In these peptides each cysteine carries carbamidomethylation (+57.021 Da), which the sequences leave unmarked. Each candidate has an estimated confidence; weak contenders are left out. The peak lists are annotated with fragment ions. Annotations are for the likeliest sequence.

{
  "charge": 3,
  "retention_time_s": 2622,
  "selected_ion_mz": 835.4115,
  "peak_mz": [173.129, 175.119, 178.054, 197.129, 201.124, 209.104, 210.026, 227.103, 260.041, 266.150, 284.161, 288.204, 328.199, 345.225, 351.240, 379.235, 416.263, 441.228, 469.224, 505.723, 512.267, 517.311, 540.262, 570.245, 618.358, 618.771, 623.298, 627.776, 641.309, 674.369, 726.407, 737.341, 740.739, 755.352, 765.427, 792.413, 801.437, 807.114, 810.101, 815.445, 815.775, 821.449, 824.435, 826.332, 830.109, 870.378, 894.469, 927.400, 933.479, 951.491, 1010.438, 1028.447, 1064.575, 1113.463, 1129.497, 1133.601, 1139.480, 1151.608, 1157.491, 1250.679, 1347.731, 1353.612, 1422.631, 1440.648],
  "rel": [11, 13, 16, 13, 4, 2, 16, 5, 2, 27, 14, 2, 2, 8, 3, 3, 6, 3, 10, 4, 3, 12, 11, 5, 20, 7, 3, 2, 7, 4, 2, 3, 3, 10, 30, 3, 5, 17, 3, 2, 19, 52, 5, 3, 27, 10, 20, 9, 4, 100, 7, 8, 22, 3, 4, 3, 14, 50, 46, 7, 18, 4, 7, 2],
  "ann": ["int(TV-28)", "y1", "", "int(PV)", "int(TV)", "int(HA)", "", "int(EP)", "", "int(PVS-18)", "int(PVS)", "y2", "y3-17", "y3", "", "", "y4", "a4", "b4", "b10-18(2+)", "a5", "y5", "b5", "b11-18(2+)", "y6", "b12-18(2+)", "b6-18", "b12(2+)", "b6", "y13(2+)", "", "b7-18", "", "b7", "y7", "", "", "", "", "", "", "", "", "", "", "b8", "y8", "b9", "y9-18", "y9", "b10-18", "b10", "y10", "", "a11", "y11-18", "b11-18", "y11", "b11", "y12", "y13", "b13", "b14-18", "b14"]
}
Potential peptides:
  MTVHATNN(deam)GTEPVSIGEFTTAGIR (prob. 99%)
Precursor mass error: +4.5 ppm | Share of listed intensity explained: 76% | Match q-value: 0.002 | Source protein: Ammonia monooxygenase, subunit B (amoB, A0A0S4KWM9)

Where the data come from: Sample species: Candidatus Nitrospira inopinata. Enzyme used for proteolysis: trypsin. How were the spectra acquired? On Q Exactive HF, using HCD.